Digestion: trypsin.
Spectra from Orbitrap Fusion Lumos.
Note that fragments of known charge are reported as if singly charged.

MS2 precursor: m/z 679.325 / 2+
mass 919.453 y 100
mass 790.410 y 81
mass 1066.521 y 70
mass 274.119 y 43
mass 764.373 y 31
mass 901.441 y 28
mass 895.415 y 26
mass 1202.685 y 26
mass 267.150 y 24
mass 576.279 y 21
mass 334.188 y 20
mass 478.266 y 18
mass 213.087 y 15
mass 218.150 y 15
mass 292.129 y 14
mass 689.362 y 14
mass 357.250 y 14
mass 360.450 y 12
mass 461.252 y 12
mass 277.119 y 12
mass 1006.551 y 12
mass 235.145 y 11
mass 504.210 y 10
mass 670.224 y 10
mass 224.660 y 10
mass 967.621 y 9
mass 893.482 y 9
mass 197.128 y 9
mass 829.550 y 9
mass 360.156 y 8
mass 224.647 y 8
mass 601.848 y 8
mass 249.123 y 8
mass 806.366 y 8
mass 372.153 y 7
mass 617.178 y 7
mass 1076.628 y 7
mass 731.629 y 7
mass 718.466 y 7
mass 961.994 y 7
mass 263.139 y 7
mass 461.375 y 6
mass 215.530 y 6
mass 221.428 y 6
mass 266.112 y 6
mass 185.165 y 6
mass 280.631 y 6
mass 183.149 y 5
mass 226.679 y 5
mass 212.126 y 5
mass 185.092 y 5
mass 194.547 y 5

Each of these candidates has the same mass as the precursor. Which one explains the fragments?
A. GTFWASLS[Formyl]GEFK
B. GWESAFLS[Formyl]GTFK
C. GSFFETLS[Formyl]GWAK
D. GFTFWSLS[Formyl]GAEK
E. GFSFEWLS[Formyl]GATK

Candidate C, GSFFETLS[Formyl]GWAK.

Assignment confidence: 90%
Annotation:
y2	218.150
internal-FE-28	249.123
b3-18	274.119
internal-FE	277.119
b3	292.129
y4	461.252
y5	576.279
y6	689.362
y7	790.410
y8-18	901.441
y8	919.453
y9	1066.521